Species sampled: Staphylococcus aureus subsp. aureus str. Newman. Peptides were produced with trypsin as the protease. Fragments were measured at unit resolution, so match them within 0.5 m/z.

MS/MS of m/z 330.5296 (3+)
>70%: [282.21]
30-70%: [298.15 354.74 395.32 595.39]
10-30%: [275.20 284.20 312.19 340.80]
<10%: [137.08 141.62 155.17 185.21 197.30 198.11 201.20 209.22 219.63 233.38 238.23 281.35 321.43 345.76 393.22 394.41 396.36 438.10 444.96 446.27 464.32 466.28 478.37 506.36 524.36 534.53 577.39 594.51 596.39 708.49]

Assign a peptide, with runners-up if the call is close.
TK(+8.01)DIEIPR(+10.01), probability 99%

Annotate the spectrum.
y1+ (185.21), y2+ (282.21), y2++ (141.62), y3+ (395.32), y4+ (524.36), y7++ (444.96), b2+ (238.23), b4+ (466.28), b5+ (595.39), b5++ (298.15), b6+ (708.49), b6++ (354.74), y4-H2O+ (506.36), b5-H2O+ (577.39), b6-H2O++ (345.76), b7-H2O++ (394.41), y3+ isotope (396.36), b5+ isotope (596.39)